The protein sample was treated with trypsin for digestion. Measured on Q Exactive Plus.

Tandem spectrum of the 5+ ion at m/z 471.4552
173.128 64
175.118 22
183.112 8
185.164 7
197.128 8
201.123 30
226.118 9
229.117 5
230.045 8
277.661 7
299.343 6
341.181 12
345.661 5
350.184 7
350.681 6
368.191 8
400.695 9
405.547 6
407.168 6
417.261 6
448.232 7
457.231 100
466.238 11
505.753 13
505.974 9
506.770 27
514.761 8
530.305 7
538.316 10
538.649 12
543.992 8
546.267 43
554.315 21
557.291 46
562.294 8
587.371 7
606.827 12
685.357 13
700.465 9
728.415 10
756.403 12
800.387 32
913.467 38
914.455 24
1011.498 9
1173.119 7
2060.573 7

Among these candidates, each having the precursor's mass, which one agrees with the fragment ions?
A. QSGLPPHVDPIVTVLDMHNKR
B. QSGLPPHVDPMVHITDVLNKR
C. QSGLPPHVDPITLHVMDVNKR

QSGLPPHVDPIVTVLDMHNKR (A). Tally of matched b and y ions: 14 for A, 4 for B and 5 for C.

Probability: 99%
Assignments: 173.128 is int VT-CO, 175.118 is y1, 183.112 is int VT-H2O, 201.123 is int VT, 229.117 is int LD, 277.661 is y4++, 350.184 is b7-H2O++, 368.191 is b4-H2O, 400.695 is y6++, 417.261 is y3, 448.232 is y7-H2O++, 457.231 is y7++, 466.238 is b9++, 505.753 is b10-H2O++, 506.770 is y8++, 514.761 is b10++, 546.267 is int PPHVD, 554.315 is y4, 557.291 is y9++, 562.294 is b6-H2O, 606.827 is y10++, 685.357 is y5, 800.387 is y6, 913.467 is y7, 1011.498 is b10-NH3